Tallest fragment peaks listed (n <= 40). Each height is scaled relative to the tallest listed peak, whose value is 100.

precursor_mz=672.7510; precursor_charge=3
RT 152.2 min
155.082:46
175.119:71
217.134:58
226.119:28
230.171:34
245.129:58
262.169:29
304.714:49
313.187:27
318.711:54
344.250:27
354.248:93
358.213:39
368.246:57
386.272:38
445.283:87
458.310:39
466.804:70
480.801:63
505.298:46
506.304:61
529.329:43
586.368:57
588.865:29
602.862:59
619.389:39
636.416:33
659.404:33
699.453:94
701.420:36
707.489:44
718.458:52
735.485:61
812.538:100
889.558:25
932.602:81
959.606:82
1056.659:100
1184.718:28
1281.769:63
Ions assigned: y1 +R = 175.12, y4 +ALV = 458.31, y5 +Q = 586.37, y6 +L = 699.45, y7 +L = 812.54, y8 +F = 959.61, y9 +P = 1056.66, y11 +GA = 1184.72, y12 +P = 1281.77, b1 +[TMT6plex]-R = 386.27, b2²⁺ +H = 262.17, b3 +L = 636.42, b3²⁺ = 318.71, b4 +V = 735.49, b4²⁺ = 368.25, b6 +PG = 889.56, b6²⁺ = 445.28, b7²⁺ +A = 480.80, b8²⁺ +P = 529.33, b9²⁺ +F = 602.86, b10²⁺ +L = 659.40, b2-NH3 = 506.30, b3-NH3 = 619.39, b4-NH3 = 718.46, a4 = 707.49, int(PG) = 155.08, int(PF-CO) = 217.13, int(PGA) = 226.12, int(PF) = 245.13, int(LQA) = 313.19, int(PFL) = 358.21, whole tag = 230.17
Plausible peptides: {"[TMT6plex]-RHLVPGAPFLLQALVR": "99%"}
Modifications: a TMT 6/10/11-plex tag on the N-terminus
Precursor mass error: -2.4 ppm
Explained intensity: 80%
Bond coverage: 13 of 15
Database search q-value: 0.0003
Residues the ladder does not order: A13-V15

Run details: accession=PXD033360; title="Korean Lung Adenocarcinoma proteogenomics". Species of origin: Homo sapiens. Recorded for this sample: material: lung tissue; clinical group: never-smoker lung adenocarcinoma without EGFR or ALK alteration; extract: tryptic peptides, high-pH reversed-phase fraction, global proteome; fraction: 6. Cleavage enzyme: trypsin. Mass spectrometer: Q Exactive. Fragmentation method: HCD.